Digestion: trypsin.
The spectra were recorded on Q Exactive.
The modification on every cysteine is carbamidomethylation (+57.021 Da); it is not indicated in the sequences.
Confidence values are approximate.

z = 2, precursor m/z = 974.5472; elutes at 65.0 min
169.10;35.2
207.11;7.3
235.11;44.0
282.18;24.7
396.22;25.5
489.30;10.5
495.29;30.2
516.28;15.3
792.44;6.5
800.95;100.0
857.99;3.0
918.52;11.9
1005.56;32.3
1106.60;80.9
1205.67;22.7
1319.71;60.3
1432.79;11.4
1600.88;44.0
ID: YAIPAINVTSSQTLSAALK
How sure: 90%
Modifications: none | Explained intensity: 99% | Measured neutral mass: 1947.080 Da
Identified fragments:
489.30 y5
918.52 y9
1005.56 y10 +S
1106.60 y11 +T
1205.67 y12 +V
1319.71 y13 +N
1432.79 y14 +I
1600.88 y16 +PA
800.95 y16^2
235.11 b2 +YA
516.28 b5 +IPA
792.44 y16-17^2
207.11 a2
169.10 PA internal
282.18 AIP internal
396.22 PAIN internal
495.29 PAINV internal